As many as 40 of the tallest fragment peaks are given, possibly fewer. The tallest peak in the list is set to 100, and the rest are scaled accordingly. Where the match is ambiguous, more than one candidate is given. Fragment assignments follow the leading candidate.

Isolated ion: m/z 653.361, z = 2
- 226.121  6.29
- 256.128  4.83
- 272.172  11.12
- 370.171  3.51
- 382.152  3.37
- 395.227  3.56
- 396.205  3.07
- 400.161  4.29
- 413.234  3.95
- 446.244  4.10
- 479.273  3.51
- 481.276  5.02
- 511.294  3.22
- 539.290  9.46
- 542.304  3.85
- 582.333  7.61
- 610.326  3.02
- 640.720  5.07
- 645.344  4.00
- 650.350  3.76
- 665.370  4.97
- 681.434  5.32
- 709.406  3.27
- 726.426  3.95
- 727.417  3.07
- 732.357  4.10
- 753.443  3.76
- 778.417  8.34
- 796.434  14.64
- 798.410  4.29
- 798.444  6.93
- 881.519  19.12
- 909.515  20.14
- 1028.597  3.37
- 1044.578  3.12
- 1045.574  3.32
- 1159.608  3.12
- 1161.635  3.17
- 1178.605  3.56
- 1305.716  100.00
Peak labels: b3 +(ac)-AAA at 256.128, b6 +RPT at 610.326, b7 +V at 709.406, b8 +S at 796.434, b9 +I at 909.515, b11 +YS at 1159.608, b8-H2O at 778.417, a6 at 582.333, a9 at 881.519, prec at 1305.716
What it could be:
- (ac)-AAARPTVSIYSK: 0.99
Modified residues: acetylation on the N-terminus; Monoisotopic mass: 1304.7089 Da; Explained intensity: 58%; Backbone bonds with an ion: 6 of 11; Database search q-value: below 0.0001; Protein match: Large ribosomal subunit protein uL4A (rpl402, P35679); Organism: Schizosaccharomyces pombe; Residues the ladder does not order: A1-A3, R4-T6, Y10-S11

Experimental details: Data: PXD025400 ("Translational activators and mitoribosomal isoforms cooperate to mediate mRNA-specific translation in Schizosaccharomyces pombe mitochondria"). In terms of species, the sample is from Schizosaccharomyces pombe 927. Sample conditions: material: mitochondria; extract: anti-cMyc immunoprecipitate. The proteins were cleaved with trypsin. Source instrument: timsTOF Pro.